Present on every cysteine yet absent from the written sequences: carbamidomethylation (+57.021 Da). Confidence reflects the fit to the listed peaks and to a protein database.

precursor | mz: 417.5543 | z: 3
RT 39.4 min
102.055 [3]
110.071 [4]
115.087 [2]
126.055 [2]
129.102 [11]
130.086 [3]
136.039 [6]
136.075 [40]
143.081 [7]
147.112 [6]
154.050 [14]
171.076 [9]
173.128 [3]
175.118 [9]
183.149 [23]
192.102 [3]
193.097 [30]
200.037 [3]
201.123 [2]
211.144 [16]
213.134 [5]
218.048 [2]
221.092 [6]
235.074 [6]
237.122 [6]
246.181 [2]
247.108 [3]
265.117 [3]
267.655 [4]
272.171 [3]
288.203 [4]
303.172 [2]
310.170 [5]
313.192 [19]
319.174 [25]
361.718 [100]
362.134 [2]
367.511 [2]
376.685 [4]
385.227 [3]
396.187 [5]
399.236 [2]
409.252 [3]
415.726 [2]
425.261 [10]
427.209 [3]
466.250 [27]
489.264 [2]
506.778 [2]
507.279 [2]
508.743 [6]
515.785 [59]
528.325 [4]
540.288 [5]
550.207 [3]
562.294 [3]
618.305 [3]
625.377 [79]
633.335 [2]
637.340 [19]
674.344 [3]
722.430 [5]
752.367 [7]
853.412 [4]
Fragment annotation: 175.12 = y1, 674.34 = y6, 415.73 = y7^2, 466.25 = y8^2, 515.79 = y9^2, 221.09 = b2, 399.24 = y4-NH3, 506.78 = y9-H2O^2, 193.10 = a2, 102.06 = imm. E, 136.08 = imm. Y, 507.28 = y9-H2O^2 isotope
What it could be: {"GYVTREEGLAR": "very high"}
Mods: none; Chemical formula: C53H87N17O18; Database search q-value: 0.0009; Neutral mass: 1249.641 Da; Order taken from the database: G1-Y2, E6-A10
Likely co-fragmented peptide: SM(+15.99)YTDPDHLR/3 at m/z 417.52, with 235.07 = b2, 288.20 = y2, 425.26 = y3, 540.29 = y4, 637.34 = y5, 752.37 = y6, 853.41 = y7

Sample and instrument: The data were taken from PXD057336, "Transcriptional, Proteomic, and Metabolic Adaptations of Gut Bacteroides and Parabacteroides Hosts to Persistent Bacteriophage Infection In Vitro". The protease here was trypsin. Spectra were recorded on Orbitrap Exploris 480 using HCD fragmentation.